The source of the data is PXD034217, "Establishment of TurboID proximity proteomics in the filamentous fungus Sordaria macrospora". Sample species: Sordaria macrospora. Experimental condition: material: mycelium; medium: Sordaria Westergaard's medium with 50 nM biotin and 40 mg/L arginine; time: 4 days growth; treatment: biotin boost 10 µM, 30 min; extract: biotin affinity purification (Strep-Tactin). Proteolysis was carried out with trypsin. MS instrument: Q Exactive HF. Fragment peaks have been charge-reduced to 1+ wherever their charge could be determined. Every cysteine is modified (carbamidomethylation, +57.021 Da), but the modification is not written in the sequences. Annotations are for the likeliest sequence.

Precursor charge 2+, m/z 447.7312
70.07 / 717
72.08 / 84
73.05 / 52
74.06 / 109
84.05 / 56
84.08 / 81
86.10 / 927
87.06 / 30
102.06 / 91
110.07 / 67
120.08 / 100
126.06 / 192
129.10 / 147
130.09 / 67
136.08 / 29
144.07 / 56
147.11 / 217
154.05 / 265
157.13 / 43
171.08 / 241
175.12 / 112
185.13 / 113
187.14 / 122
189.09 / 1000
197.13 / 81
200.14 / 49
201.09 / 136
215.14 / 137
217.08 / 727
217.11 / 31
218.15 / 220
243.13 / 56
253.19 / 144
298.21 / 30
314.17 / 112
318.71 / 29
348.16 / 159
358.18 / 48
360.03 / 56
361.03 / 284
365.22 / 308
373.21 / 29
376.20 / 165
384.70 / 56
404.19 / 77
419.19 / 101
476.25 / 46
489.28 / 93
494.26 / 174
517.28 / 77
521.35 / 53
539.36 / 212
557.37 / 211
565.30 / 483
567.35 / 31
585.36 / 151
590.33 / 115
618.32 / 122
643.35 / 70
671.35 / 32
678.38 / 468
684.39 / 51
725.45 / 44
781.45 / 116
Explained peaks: y(1) +K (147.11); y(2) +A (218.15); y(3) +F (365.22); y(4) +E (494.26); y(5) +A (565.30); y(6) +I (678.38); b(2) +SE (217.08); y(1)-18 (129.10); y(1)-17 (130.09); y(2)-18 (200.14); y(4)-18 (476.25); a(2) (189.09); int(IA-28) (157.13); int(IA) (185.13); int(AE) (201.09); int(EI-28) (215.14); int(EI) (243.13); int(EIA) (314.17); int(AEF) (348.16); int(AEFA) (419.19); imm E-18 (84.05); imm K-17 (84.08); imm L/I (86.10); imm E (102.06); imm F (120.08)
Peptide candidates:
1. SEIAEFAK - 0.99
Mods: none | Formula: C40H63N9O14 | Error: -1.8 ppm | Bonds covered: 6 of 7 | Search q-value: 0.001 | From protein: Aconitate hydratase, mitochondrial (SMACR_03518, A0A8S9A201) | Position in protein: 317-324